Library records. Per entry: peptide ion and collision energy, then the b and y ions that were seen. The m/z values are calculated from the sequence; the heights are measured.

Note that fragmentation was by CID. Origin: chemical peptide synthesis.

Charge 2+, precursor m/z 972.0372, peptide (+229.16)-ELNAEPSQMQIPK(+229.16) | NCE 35
359.213:100 = b1+
376.276:130 = y1+
472.297:120 = b2+
473.328:999 = y2+
487.289:30 = y6++
579.331:20 = y8++
586.413:250 = y3+
643.852:20 = y9++
657.377:200 = b4+
714.471:40 = y4+
786.419:859 = b5+
792.935:20 = y12++
845.512:80 = y5+
883.472:10 = b6+
1098.563:90 = b8+
1157.655:619 = y8+
1229.603:100 = b9+
1286.698:90 = y9+
1357.662:280 = b10+
1470.746:799 = b11+
1471.778:320 = y11+
1567.799:10 = b12+
1584.862:50 = y12+

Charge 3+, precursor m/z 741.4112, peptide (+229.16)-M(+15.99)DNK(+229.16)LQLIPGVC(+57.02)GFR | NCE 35
602.842:125 = b6++
659.384:250 = b7++
715.926:749 = b8++
792.382:999 = y7+
792.963:500 = b10++
866.000:624 = y13++
905.466:125 = y8+

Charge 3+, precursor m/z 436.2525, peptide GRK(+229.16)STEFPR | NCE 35
175.119:465 = y1+
210.124:23 = y3++
214.130:70 = b2+
272.172:221 = y2+
274.645:35 = y4++
286.198:58 = b3++
325.169:35 = y5++
329.714:81 = b4++
368.685:35 = y6++
380.237:81 = b5++
419.240:999 = y3+
444.759:407 = b6++
518.293:349 = b7++
547.314:453 = y7++
548.283:209 = y4+
566.819:430 = b8++
571.388:23 = b3+
625.364:23 = y8++
649.330:70 = y5+
658.420:12 = b4+
736.362:93 = y6+
888.510:12 = b6+

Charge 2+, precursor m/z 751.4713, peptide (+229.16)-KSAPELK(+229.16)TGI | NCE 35
428.260:30 = b6++
445.297:190 = b2+
516.334:300 = b3+
529.326:20 = y8++
572.842:20 = y9++
606.889:999 = b7++
613.387:20 = b4+
647.429:280 = y4+
657.413:440 = b8++
685.924:659 = b9++
742.430:959 = b5+
760.513:310 = y5+
855.514:190 = b6+
889.556:30 = y6+
986.608:629 = y7+
1057.646:280 = y8+
1144.677:60 = y9+

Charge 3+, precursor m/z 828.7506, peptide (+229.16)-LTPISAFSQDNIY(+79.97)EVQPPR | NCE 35
272.172:23 = y2+
298.679:23 = y5++
343.254:128 = b1+
369.224:999 = y3+
444.302:128 = b2+
484.716:35 = y7++
497.283:232 = y4+
541.355:70 = b3+
596.352:151 = y5+
598.279:58 = y9++
654.439:244 = b4+
655.792:128 = y10++
719.822:93 = y11++
725.394:151 = y6+
741.471:198 = b5+
763.338:139 = y12++
812.508:453 = b6+
836.872:35 = y13++
872.391:93 = y14++
915.907:35 = y15++
959.576:372 = b7+
968.424:418 = y7+
1020.975:12 = y17++
1046.608:139 = b8+
1071.499:116 = y18++
1081.508:46 = y8+
1174.667:174 = b9+
1195.551:46 = y9+
1289.694:58 = b10+
1310.578:58 = y10+
1403.737:46 = b11+
1516.821:139 = b12+
1672.737:12 = y13+
1759.851:12 = b13+

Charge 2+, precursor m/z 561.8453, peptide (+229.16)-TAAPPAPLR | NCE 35
175.119:120 = y1+
228.650:30 = y4++
288.203:10 = y2+
325.703:60 = y6++
331.218:210 = b1+
385.256:90 = y3+
402.255:410 = b2+
456.293:30 = y4+
473.292:999 = b3+
570.345:50 = b4+
650.398:919 = y6+
667.398:10 = b5+
721.436:280 = y7+
738.435:559 = b6+
792.473:390 = y8+
835.488:10 = b7+
948.572:180 = b8+

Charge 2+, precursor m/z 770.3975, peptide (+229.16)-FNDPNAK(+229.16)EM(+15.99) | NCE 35
377.239:20 = b1+
491.282:20 = b2+
606.308:999 = b3+
623.353:70 = b7++
652.354:10 = y3+
687.875:260 = b8++
703.361:30 = b4+
723.391:10 = y4+
817.404:10 = b5+
888.441:10 = b6+
934.487:599 = y6+
1049.513:20 = y7+
1163.556:20 = y8+

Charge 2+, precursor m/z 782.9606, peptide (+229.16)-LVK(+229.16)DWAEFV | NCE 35
343.254:60 = b1+
442.323:30 = b2+
457.807:500 = b4++
550.847:90 = b5++
586.366:250 = b6++
651.314:999 = y5+
724.421:619 = b8++
766.341:280 = y6+
799.581:10 = b3+
914.608:120 = b4+
1100.687:10 = b5+
1123.599:50 = y7+
1171.724:30 = b6+
1222.667:50 = y8+
1300.767:20 = b7+

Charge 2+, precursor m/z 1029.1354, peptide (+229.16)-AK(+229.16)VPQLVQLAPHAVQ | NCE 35
454.241:30 = y4+
551.294:220 = y5+
597.902:50 = b7++
622.331:50 = y6+
658.465:80 = b2+
661.932:160 = b8++
700.406:20 = y13++
718.474:190 = b9++
735.415:20 = y7+
753.992:470 = b10++
757.534:180 = b3+
802.519:20 = b11++
863.473:30 = y8+
871.048:390 = b12++
879.035:20 = y14++
906.567:639 = b13++
956.101:999 = b14++
962.542:30 = y9+
982.645:30 = b5+
1095.729:50 = b6+
1194.797:130 = b7+
1300.737:90 = y12+
1322.856:110 = b8+
1399.806:20 = y13+
1435.940:230 = b9+
1506.977:749 = b10+

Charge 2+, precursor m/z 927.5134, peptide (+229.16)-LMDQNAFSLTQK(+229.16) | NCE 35
343.254:160 = b1+
376.276:380 = y1+
474.295:120 = b2+
504.334:150 = y2+
589.322:999 = b3+
605.382:270 = y3+
633.356:20 = y9++
717.380:130 = b4+
718.466:190 = y4+
756.390:20 = y11++
805.498:320 = y5+
831.423:160 = b5+
902.460:250 = b6+
952.567:230 = y6+
1023.604:160 = y7+
1049.529:220 = b7+
1136.561:130 = b8+
1137.646:200 = y8+
1249.645:240 = b9+
1265.705:629 = y9+
1350.693:80 = b10+
1380.732:140 = y10+
1478.751:170 = b11+
1511.773:150 = y11+

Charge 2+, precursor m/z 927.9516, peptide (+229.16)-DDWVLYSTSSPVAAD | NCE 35
276.119:14 = y3+
460.224:28 = b2+
472.240:319 = y5+
559.272:194 = y6+
646.303:125 = y7+
745.372:375 = b4+
747.352:222 = y8+
834.384:541 = y9+
858.456:388 = b5+
997.447:194 = y10+
1021.519:999 = b6+
1108.551:208 = b7+
1110.531:222 = y11+
1209.599:208 = y12+
1296.631:236 = b9+
1383.663:416 = b10+
1510.706:14 = y14+
1579.784:42 = b12+

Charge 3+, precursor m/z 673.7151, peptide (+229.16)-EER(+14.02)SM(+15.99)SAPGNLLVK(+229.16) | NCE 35
329.690:40 = b3++
359.213:210 = b1+
373.206:60 = b4++
376.276:559 = y1+
408.281:20 = y5++
436.792:20 = y6++
446.723:30 = b5++
475.344:999 = y2+
485.318:370 = y7++
488.255:130 = b2+
490.239:100 = b6++
520.837:30 = y8++
525.758:240 = b7++
564.353:20 = y9++
574.284:60 = b8++
588.428:829 = y3+
602.795:120 = b9++
637.871:140 = y10++
658.372:70 = b3+
659.817:480 = b10++
701.512:240 = y4+
716.359:729 = b11++
745.404:20 = b4+
766.445:110 = y12++
772.901:729 = b12++
815.555:110 = y5+
822.435:290 = b13++
830.966:200 = y13++
872.577:110 = y6+
892.440:50 = b5+
969.629:420 = y7+
979.472:20 = b6+
1040.667:50 = y8+
1050.509:210 = b7+
1127.699:30 = y9+
1318.626:20 = b10+

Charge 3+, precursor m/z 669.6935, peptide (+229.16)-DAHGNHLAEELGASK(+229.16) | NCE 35
362.682:122 = b5++
376.276:195 = y1+
416.234:24 = b2+
417.250:97 = y6++
431.212:244 = b6++
463.308:317 = y2+
487.754:219 = b7++
523.272:268 = b8++
534.345:292 = y3+
553.293:49 = b3+
573.832:73 = y9++
587.794:366 = b9++
591.366:853 = y4+
610.315:73 = b4+
642.361:146 = y10++
652.315:901 = b10++
704.450:244 = y5+
708.857:999 = b11++
724.358:73 = b5+
727.894:49 = y12++
737.368:512 = b12++
772.886:414 = b13++
816.402:195 = b14++
831.942:49 = y14++
833.493:146 = y6+
861.417:73 = b6+
962.536:97 = y7+
974.501:24 = b7+
1033.573:146 = y8+
1146.657:24 = y9+